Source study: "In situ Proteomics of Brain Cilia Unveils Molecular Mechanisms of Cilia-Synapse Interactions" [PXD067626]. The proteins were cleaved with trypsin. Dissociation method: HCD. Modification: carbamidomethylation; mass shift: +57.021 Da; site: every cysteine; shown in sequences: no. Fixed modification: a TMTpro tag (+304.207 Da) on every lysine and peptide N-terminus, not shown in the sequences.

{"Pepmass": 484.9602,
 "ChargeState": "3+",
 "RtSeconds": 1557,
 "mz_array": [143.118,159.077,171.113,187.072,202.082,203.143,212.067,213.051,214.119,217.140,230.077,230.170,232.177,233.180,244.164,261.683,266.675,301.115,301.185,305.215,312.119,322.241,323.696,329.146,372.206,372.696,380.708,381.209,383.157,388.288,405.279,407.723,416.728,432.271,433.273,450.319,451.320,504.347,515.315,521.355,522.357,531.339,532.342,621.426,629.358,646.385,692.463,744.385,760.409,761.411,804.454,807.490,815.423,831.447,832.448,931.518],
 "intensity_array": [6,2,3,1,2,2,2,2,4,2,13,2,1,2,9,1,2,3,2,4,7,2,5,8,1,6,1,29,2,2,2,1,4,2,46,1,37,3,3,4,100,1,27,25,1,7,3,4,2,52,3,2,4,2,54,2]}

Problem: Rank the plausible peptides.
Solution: QVNDAVAK
Estimated probability: 0.99

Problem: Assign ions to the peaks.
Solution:
143.118: AV-CO internal
159.077: DA-CO internal
171.113: AV internal
187.072: DA internal
202.082: ND-CO internal
214.119: VN internal
230.077: ND internal
261.683: y2^2
301.115: NDA internal
305.215: whole tag
329.146: VND internal
405.279: a1
433.273: b1
451.320: y1
504.347: a2
515.315: b2-NH3
522.357: y2
532.342: b2
621.426: y3
629.358: b3-NH3
646.385: b3
692.463: y4
744.385: b4-NH3
761.411: b4
804.454: a5
807.490: y5
815.423: b5-NH3
832.448: b5
931.518: b6

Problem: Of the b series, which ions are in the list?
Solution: b1, b2, b3, b4, b5 and b6.

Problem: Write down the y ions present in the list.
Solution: y1, y2, y3, y4 and y5.

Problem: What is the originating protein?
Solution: Succinate-semialdehyde dehydrogenase, mitochondrial (Aldh5a1, Q8BWF0), residues 383 to 390.

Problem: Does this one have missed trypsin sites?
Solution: Count: 0.